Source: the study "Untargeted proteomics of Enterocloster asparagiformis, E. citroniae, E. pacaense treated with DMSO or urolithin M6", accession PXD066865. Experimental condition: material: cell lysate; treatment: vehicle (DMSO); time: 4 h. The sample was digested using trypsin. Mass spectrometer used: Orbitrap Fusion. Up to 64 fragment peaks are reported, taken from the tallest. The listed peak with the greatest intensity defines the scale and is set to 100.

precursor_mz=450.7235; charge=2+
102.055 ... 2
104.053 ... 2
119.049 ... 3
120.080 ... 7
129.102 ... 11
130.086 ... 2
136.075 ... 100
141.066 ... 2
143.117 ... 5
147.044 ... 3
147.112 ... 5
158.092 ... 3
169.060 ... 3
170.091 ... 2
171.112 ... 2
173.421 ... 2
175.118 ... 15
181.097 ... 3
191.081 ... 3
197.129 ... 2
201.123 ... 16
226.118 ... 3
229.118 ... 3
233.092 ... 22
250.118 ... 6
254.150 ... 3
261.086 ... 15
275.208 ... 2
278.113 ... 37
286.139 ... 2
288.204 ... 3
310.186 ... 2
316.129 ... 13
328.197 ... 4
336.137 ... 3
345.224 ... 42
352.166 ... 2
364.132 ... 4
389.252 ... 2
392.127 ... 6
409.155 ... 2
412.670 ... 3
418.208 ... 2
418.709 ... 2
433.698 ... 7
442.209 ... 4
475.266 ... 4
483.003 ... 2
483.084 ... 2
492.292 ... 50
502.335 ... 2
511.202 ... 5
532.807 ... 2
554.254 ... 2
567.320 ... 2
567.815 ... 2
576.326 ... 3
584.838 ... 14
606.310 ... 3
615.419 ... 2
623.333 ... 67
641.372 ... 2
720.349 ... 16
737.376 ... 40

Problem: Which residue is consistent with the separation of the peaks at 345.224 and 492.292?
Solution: Peak-to-peak difference 147.068; matches phenylalanine (F), residue mass 147.068.

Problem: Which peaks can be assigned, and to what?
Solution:
175.118,y1
288.204,y2
345.224,y3
492.292,y4
623.333,y5
737.376,y6
278.113,b2
409.155,b3
158.092,y1-NH3
328.197,y3-NH3
475.266,y4-NH3
606.310,y5-NH3
720.349,y6-NH3
261.086,b2-NH3
392.127,b3-NH3
250.118,a2
442.209,p-NH3++
143.117,internal GL-CO
171.112,internal GL
336.137,internal MFG
104.053,M immonium
120.080,F immonium
136.075,Y immonium

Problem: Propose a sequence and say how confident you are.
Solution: YNMFGLR
P(correct): 99%
Also possible: none

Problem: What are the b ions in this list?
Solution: b2 and b3.

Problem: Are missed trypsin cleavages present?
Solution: No missed cleavages.